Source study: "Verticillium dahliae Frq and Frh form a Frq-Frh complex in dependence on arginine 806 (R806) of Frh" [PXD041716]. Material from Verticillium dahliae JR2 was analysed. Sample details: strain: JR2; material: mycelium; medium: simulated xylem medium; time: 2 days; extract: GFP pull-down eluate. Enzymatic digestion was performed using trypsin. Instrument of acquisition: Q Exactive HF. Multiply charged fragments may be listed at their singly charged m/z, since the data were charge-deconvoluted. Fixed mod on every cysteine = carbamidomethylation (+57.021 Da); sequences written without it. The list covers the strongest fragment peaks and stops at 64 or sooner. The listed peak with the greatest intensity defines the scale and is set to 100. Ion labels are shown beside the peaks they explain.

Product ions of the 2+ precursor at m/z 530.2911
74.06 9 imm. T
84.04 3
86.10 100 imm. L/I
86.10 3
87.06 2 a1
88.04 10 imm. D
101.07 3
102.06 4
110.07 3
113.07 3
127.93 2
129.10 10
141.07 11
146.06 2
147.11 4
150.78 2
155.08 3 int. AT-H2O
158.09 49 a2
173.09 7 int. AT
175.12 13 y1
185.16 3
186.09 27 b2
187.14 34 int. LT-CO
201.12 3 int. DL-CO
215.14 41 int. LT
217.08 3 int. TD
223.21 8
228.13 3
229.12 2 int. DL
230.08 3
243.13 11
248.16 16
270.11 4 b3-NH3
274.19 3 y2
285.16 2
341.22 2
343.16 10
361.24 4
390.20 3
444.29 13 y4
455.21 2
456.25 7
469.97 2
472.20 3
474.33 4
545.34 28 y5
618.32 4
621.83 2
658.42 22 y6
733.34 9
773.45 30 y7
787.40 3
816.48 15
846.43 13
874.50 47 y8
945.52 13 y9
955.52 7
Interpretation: NATDLTGLVR (prob. 0.99)
Modifications: none
Molecular formula: C44H78N14O16
Monoisotopic mass: 1058.5720 Da
Precursor mass error: -4.1 ppm
Backbone bonds with an ion: 8 of 9
Protein match: Tetratricopeptide SHNi-TPR domain-containing protein (BJF96_g7130, A0A2J8BY16)
Protein's organism: Verticillium dahliae
Observed mass: 1058.568 Da
Residues the ladder does not order: G7-L8